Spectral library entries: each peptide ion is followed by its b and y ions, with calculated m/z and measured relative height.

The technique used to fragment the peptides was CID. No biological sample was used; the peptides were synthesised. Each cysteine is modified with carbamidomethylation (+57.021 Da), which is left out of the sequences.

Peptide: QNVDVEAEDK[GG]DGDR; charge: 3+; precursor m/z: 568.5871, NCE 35
    Mz:175.119 | int:8 | ann:y1
    Mz:231.601 | int:4 | ann:y4^2+
    Mz:243.109 | int:6 | ann:b2
    Mz:290.146 | int:3 | ann:y2
    Mz:342.177 | int:3 | ann:b3
    Mz:347.167 | int:27 | ann:y3
    Mz:352.670 | int:19 | ann:y5^2+
    Mz:410.183 | int:25 | ann:y6^2+
    Mz:457.204 | int:5 | ann:b4
    Mz:462.194 | int:38 | ann:y4
    Mz:474.704 | int:21 | ann:y7^2+
    Mz:510.223 | int:70 | ann:y8^2+
    Mz:556.273 | int:71 | ann:b5
    Mz:574.744 | int:6 | ann:y9^2+
    Mz:621.784 | int:4 | ann:b10^2+
    Mz:624.279 | int:44 | ann:y10^2+
    Mz:679.297 | int:5 | ann:b11^2+
    Mz:681.792 | int:100 | ann:y11^2+
    Mz:685.315 | int:6 | ann:b6
    Mz:704.332 | int:12 | ann:y5
    Mz:707.808 | int:4 | ann:b12^2+
    Mz:731.326 | int:49 | ann:y12^2+
    Mz:756.352 | int:15 | ann:b7
    Mz:765.321 | int:7 | ann:b13^2+
    Mz:788.348 | int:5 | ann:y13^2+
    Mz:819.359 | int:13 | ann:y6
    Mz:885.395 | int:3 | ann:b8
    Mz:948.402 | int:8 | ann:y7
    Mz:1000.422 | int:2 | ann:b9
    Mz:1019.439 | int:3 | ann:y8

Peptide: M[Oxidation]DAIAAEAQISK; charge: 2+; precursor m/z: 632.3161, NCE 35
    Mz:234.145 | int:4 | ann:y2
    Mz:263.070 | int:17 | ann:b2
    Mz:334.107 | int:34 | ann:b3
    Mz:347.229 | int:4 | ann:y3
    Mz:447.191 | int:31 | ann:b4
    Mz:475.287 | int:6 | ann:y4
    Mz:501.285 | int:2 | ann:y10^2+
    Mz:518.228 | int:12 | ann:b5
    Mz:546.325 | int:13 | ann:y5
    Mz:589.265 | int:7 | ann:b6
    Mz:675.367 | int:18 | ann:y6
    Mz:718.308 | int:6 | ann:b7
    Mz:746.404 | int:38 | ann:y7
    Mz:789.345 | int:5 | ann:b8
    Mz:817.441 | int:100 | ann:y8
    Mz:917.403 | int:4 | ann:b9
    Mz:930.525 | int:34 | ann:y9
    Mz:1001.563 | int:10 | ann:y10
    Mz:1030.487 | int:8 | ann:b10
    Mz:1116.589 | int:1 | ann:y11
    Mz:1117.519 | int:4 | ann:b11

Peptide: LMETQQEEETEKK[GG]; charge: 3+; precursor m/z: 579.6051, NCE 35
    Mz:245.132 | int:9 | ann:b2
    Mz:261.156 | int:6 | ann:y1
    Mz:374.174 | int:5 | ann:b3
    Mz:389.251 | int:3 | ann:y2
    Mz:439.217 | int:2 | ann:y6^2+
    Mz:475.222 | int:5 | ann:b4
    Mz:503.738 | int:6 | ann:y7^2+
    Mz:518.293 | int:11 | ann:y3
    Mz:567.767 | int:100 | ann:y8^2+
    Mz:603.281 | int:4 | ann:b5
    Mz:619.341 | int:10 | ann:y4
    Mz:631.797 | int:4 | ann:y9^2+
    Mz:682.320 | int:14 | ann:y10^2+
    Mz:731.339 | int:5 | ann:b6
    Mz:746.842 | int:75 | ann:y11^2+
    Mz:748.384 | int:9 | ann:y5
    Mz:812.362 | int:24 | ann:y12^2+
    Mz:860.382 | int:3 | ann:b7
    Mz:877.426 | int:3 | ann:y6
    Mz:989.424 | int:2 | ann:b8
    Mz:1006.469 | int:1 | ann:y7

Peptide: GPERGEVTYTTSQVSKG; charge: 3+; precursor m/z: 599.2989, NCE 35
    Mz:204.134 | int:6 | ann:y2
    Mz:291.166 | int:8 | ann:y3
    Mz:353.690 | int:2 | ann:y7^2+
    Mz:363.182 | int:4 | ann:b7^2+
    Mz:390.235 | int:8 | ann:y4
    Mz:404.214 | int:4 | ann:y8^2+
    Mz:413.706 | int:8 | ann:b8^2+
    Mz:485.746 | int:4 | ann:y9^2+
    Mz:495.238 | int:20 | ann:b9^2+
    Mz:497.247 | int:4 | ann:b5
    Mz:518.293 | int:8 | ann:y5
    Mz:536.269 | int:2 | ann:y10^2+
    Mz:545.762 | int:24 | ann:b10^2+
    Mz:585.804 | int:4 | ann:y11^2+
    Mz:605.325 | int:8 | ann:y6
    Mz:626.289 | int:2 | ann:b6
    Mz:639.802 | int:4 | ann:b12^2+
    Mz:703.831 | int:18 | ann:b13^2+
    Mz:706.373 | int:16 | ann:y7
    Mz:725.358 | int:8 | ann:b7
    Mz:753.365 | int:59 | ann:b14^2+
    Mz:796.881 | int:100 | ann:b15^2+
    Mz:807.421 | int:18 | ann:y8
    Mz:826.405 | int:8 | ann:b8
    Mz:860.929 | int:4 | ann:b16^2+
    Mz:970.484 | int:4 | ann:y9
    Mz:989.469 | int:2 | ann:b9

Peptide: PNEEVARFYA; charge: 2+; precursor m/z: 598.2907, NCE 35
    Mz:212.103 | int:9 | ann:b2
    Mz:253.118 | int:3 | ann:y2
    Mz:341.146 | int:8 | ann:b3
    Mz:363.700 | int:1 | ann:y6^2+
    Mz:398.701 | int:3 | ann:b7^2+
    Mz:400.187 | int:2 | ann:y3
    Mz:470.188 | int:15 | ann:b4
    Mz:472.235 | int:14 | ann:b8^2+
    Mz:492.743 | int:3 | ann:y8^2+
    Mz:553.767 | int:100 | ann:b9^2+
    Mz:556.288 | int:5 | ann:y4
    Mz:569.257 | int:2 | ann:b5
    Mz:627.325 | int:27 | ann:y5
    Mz:640.294 | int:3 | ann:b6
    Mz:726.393 | int:23 | ann:y6
    Mz:796.395 | int:11 | ann:b7
    Mz:855.436 | int:13 | ann:y7
    Mz:943.463 | int:13 | ann:b8
    Mz:984.479 | int:19 | ann:y8
    Mz:1098.521 | int:2 | ann:y9
    Mz:1106.526 | int:2 | ann:b9

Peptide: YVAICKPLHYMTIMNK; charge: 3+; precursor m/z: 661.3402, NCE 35
    Mz:263.139 | int:8 | ann:b2
    Mz:334.176 | int:5 | ann:b3
    Mz:447.260 | int:1 | ann:b4
    Mz:519.249 | int:3 | ann:y8^2+
    Mz:541.794 | int:3 | ann:b9^2+
    Mz:606.328 | int:4 | ann:y5
    Mz:607.291 | int:6 | ann:b5
    Mz:623.326 | int:3 | ann:b10^2+
    Mz:624.317 | int:4 | ann:y10^2+
    Mz:688.846 | int:4 | ann:b11^2+
    Mz:737.368 | int:4 | ann:y6
    Mz:739.370 | int:2 | ann:b12^2+
    Mz:768.380 | int:23 | ann:y12^2+
    Mz:795.912 | int:2 | ann:b13^2+
    Mz:824.922 | int:16 | ann:y13^2+
    Mz:832.439 | int:2 | ann:b7
    Mz:860.441 | int:100 | ann:y14^2+
    Mz:861.432 | int:32 | ann:b14^2+
    Mz:900.432 | int:6 | ann:y7
    Mz:909.975 | int:4 | ann:y15^2+
    Mz:918.454 | int:4 | ann:b15^2+
    Mz:1247.628 | int:2 | ann:y10

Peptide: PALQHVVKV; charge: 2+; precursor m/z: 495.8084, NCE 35
    Mz:169.097 | int:11 | ann:b2
    Mz:246.181 | int:34 | ann:y2
    Mz:282.181 | int:7 | ann:b3
    Mz:323.687 | int:8 | ann:b6^2+
    Mz:345.250 | int:14 | ann:y3
    Mz:373.221 | int:9 | ann:b7^2+
    Mz:410.240 | int:10 | ann:b4
    Mz:411.763 | int:9 | ann:y7^2+
    Mz:437.269 | int:94 | ann:b8^2+
    Mz:444.318 | int:6 | ann:y4
    Mz:447.282 | int:14 | ann:y8^2+
    Mz:547.299 | int:11 | ann:b5
    Mz:581.377 | int:15 | ann:y5
    Mz:646.367 | int:34 | ann:b6
    Mz:709.436 | int:11 | ann:y6
    Mz:745.436 | int:100 | ann:b7
    Mz:822.520 | int:24 | ann:y7
    Mz:873.531 | int:1 | ann:b8
    Mz:893.557 | int:6 | ann:y8

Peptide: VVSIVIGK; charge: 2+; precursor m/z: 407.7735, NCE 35
    Mz:147.113 | int:1 | ann:y1
    Mz:199.144 | int:31 | ann:b2
    Mz:204.134 | int:1 | ann:y2
    Mz:286.176 | int:2 | ann:b3
    Mz:317.218 | int:2 | ann:y3
    Mz:399.260 | int:42 | ann:b4
    Mz:416.287 | int:3 | ann:y4
    Mz:529.371 | int:3 | ann:y5
    Mz:611.413 | int:1 | ann:b6
    Mz:616.403 | int:100 | ann:y6
    Mz:715.471 | int:3 | ann:y7

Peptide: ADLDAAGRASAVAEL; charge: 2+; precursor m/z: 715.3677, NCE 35
    Mz:261.145 | int:4 | ann:y2
    Mz:300.155 | int:3 | ann:b3
    Mz:332.182 | int:12 | ann:y3
    Mz:385.693 | int:1 | ann:b8^2+
    Mz:415.182 | int:3 | ann:b4
    Mz:431.250 | int:6 | ann:y4
    Mz:464.728 | int:1 | ann:b10^2+
    Mz:486.219 | int:6 | ann:b5
    Mz:500.246 | int:4 | ann:b11^2+
    Mz:502.287 | int:8 | ann:y5
    Mz:549.781 | int:22 | ann:b12^2+
    Mz:557.257 | int:9 | ann:b6
    Mz:565.794 | int:2 | ann:y12^2+
    Mz:585.299 | int:24 | ann:b13^2+
    Mz:589.319 | int:4 | ann:y6
    Mz:614.278 | int:13 | ann:b7
    Mz:622.336 | int:13 | ann:y13^2+
    Mz:649.820 | int:100 | ann:b14^2+
    Mz:660.356 | int:4 | ann:y7
    Mz:770.379 | int:7 | ann:b8
    Mz:816.457 | int:2 | ann:y8
    Mz:841.416 | int:6 | ann:b9
    Mz:873.479 | int:7 | ann:y9
    Mz:928.448 | int:12 | ann:b10
    Mz:944.516 | int:4 | ann:y10
    Mz:999.485 | int:27 | ann:b11
    Mz:1015.553 | int:2 | ann:y11
    Mz:1098.554 | int:61 | ann:b12
    Mz:1130.580 | int:1 | ann:y12
    Mz:1169.591 | int:21 | ann:b13

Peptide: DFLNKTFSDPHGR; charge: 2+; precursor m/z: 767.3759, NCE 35
    Mz:232.140 | int:1 | ann:y2
    Mz:263.103 | int:3 | ann:b2
    Mz:369.199 | int:1 | ann:y3
    Mz:376.187 | int:3 | ann:b3
    Mz:466.252 | int:100 | ann:y4
    Mz:490.230 | int:3 | ann:b4
    Mz:522.765 | int:2 | ann:y9^2+
    Mz:579.786 | int:6 | ann:y10^2+
    Mz:581.279 | int:4 | ann:y5
    Mz:618.325 | int:4 | ann:b5
    Mz:636.328 | int:6 | ann:y11^2+
    Mz:668.311 | int:8 | ann:y6
    Mz:680.320 | int:2 | ann:b12^2+
    Mz:709.862 | int:25 | ann:y12^2+
    Mz:719.372 | int:7 | ann:b6
    Mz:815.379 | int:15 | ann:y7
    Mz:866.441 | int:4 | ann:b7
    Mz:916.427 | int:29 | ann:y8
    Mz:953.473 | int:6 | ann:b8
    Mz:1044.522 | int:7 | ann:y9
    Mz:1068.500 | int:51 | ann:b9
    Mz:1158.565 | int:5 | ann:y10
    Mz:1302.611 | int:2 | ann:b11
    Mz:1359.633 | int:2 | ann:b12

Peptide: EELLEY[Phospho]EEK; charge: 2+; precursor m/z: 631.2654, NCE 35
    Mz:259.092 | int:5 | ann:b2
    Mz:276.155 | int:2 | ann:y2
    Mz:372.177 | int:6 | ann:b3
    Mz:405.198 | int:4 | ann:y3
    Mz:445.681 | int:11 | ann:y6^2+
    Mz:485.261 | int:5 | ann:b4
    Mz:502.223 | int:21 | ann:y7^2+
    Mz:614.303 | int:9 | ann:b5
    Mz:648.228 | int:56 | ann:y4
    Mz:777.270 | int:100 | ann:y5
    Mz:857.333 | int:2 | ann:b6
    Mz:890.354 | int:44 | ann:y6
    Mz:986.375 | int:3 | ann:b7
    Mz:1003.438 | int:14 | ann:y7
    Mz:1115.418 | int:3 | ann:b8